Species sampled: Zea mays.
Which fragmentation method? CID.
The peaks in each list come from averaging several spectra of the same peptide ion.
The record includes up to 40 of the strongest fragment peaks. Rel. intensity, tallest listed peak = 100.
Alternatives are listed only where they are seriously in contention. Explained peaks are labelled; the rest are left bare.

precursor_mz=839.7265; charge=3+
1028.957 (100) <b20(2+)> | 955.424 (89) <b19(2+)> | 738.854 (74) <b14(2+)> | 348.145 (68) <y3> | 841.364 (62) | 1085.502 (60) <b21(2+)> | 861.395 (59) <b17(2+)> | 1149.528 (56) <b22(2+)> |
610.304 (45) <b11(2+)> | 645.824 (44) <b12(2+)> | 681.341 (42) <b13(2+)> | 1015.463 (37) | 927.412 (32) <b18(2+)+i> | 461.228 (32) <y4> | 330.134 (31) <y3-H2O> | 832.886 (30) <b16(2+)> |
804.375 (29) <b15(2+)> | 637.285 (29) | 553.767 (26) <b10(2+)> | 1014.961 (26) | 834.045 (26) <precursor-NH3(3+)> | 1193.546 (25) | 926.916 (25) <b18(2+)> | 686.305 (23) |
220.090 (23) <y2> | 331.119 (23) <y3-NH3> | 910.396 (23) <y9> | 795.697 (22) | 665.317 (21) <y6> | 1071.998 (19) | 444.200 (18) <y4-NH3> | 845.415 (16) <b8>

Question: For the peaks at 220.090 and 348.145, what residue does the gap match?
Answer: The step is 128.055; glutamine (Q) has residue mass 128.059 and matches it.

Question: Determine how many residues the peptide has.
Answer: A total of 24 residues.

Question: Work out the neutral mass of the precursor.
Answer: Using (m/z − 1.00728) × 3, the mass is 2516.158 Da.

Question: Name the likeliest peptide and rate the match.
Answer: VTHGVDHVFNLAADMGGMGFIQSN (firm)

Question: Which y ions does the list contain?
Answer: y2, y3, y4, y6 and y9.